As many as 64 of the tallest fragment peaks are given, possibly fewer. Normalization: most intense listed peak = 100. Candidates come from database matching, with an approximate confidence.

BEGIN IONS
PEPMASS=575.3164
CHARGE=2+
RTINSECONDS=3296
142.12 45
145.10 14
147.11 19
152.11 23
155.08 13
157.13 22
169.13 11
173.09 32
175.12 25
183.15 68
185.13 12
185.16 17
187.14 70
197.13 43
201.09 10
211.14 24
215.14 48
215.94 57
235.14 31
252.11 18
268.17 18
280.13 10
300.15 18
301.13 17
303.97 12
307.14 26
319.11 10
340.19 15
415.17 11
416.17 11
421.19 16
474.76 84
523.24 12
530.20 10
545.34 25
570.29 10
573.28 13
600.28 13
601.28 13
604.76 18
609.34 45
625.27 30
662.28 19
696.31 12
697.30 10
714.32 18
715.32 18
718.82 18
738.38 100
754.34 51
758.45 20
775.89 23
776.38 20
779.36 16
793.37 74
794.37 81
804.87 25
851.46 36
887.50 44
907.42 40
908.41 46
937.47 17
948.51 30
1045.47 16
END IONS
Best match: VYENVTGLVR (90%)
Error: -0.6 ppm
Bond coverage: 4 of 9
From protein: Focal adhesion kinase 1 (PTK2, F1MS29)
Location: 968-977
Organism: Bos taurus
Stretches of unproven order: V1-Y2, N4-V5, T6-V9
Marked peaks:
ion	m/z
y1	175.12
y5	545.34
y7	758.45
y8	887.50
a2	235.14
Likely co-fragmented peptide: LTALDYHNPAGFNC[Carbamidomethyl]K (3+), giving y1 147.11, b2 215.14, y2 307.14, y3 421.19, y5 625.27, y6 696.31, y7 793.37

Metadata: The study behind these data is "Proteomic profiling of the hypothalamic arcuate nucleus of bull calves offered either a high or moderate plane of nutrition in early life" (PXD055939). The analysed material came from Bos taurus. Conditions of this sample: material: hypothalamic arcuate nucleus. Digestion: trypsin. The instrument was Q Exactive HF, and the fragmentation method was HCD.